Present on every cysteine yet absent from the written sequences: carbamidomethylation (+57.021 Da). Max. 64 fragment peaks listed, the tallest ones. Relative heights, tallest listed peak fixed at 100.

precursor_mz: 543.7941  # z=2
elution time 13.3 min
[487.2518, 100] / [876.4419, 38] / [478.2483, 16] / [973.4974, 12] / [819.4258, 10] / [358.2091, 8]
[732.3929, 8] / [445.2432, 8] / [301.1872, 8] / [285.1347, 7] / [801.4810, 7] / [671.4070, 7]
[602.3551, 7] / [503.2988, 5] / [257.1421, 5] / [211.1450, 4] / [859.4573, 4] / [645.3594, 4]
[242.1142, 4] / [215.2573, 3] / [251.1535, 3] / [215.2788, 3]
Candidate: LPGSSK[+72.0211]SGPGK
Confidence: fair, 75%
Competing matches: anything else [speculative, 25%]
Peak assignments:
b2: 211.1450
int. PGS: 242.1142
y3: 301.1872
y4: 358.2091
y5: 445.2432
y10-H2O++: 478.2483
y10++: 487.2518
y6: 645.3594
y7: 732.3929
y8: 819.4258
y9: 876.4419
y10: 973.4974

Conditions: The sample was sourced from Homo sapiens. Sample conditions: strain: HepG2; material: cells; health: hepatoblastoma; genotype: SIRT1 knockout; extract: lysine lactylation peptide enrichment (pan anti-Kla). The digest was prepared with trypsin. Instrument used: Q Exactive HF. Fragmentation used: HCD.